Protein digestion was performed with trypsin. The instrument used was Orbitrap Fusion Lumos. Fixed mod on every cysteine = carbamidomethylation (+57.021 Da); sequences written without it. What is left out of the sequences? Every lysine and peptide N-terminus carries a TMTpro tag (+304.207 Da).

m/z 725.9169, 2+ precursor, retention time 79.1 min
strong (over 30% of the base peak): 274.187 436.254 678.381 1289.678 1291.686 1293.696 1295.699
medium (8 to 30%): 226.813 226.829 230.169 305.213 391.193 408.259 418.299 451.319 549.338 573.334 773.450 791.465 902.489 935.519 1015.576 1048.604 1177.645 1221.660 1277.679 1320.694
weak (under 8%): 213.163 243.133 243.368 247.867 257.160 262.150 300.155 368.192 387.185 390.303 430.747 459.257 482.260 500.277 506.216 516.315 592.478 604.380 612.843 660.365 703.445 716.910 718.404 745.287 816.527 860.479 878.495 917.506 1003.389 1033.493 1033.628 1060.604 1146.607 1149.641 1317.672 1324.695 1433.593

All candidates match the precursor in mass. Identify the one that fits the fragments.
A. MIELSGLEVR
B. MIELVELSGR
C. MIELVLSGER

Candidate A, MIELSGLEVR.

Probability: 0.99
Marked peaks: {"y2-17": 257.160, "y2": 274.187, "int. GLE": 300.155, "tag ion": 305.213, "int. ELSG": 387.185, "a1": 408.259, "b1": 436.254, "y4": 516.315, "b2": 549.338, "y5": 573.334, "y6": 660.365, "b3": 678.381, "precursor-18^2+": 716.910, "y7": 773.450, "b4": 791.465, "b5-18": 860.479, "b5": 878.495, "y8": 902.489, "b6-18": 917.506, "b6": 935.519, "y9": 1015.576, "b7": 1048.604, "b8": 1177.645}
Another precursor seems to contribute: LWVLEDESR, charge 2, m/z 725.90; its peaks: y2 262.150, y3 391.193, y4 506.216, b2 604.380, b3 703.445, b4 816.527, y8 1033.493, b6 1060.604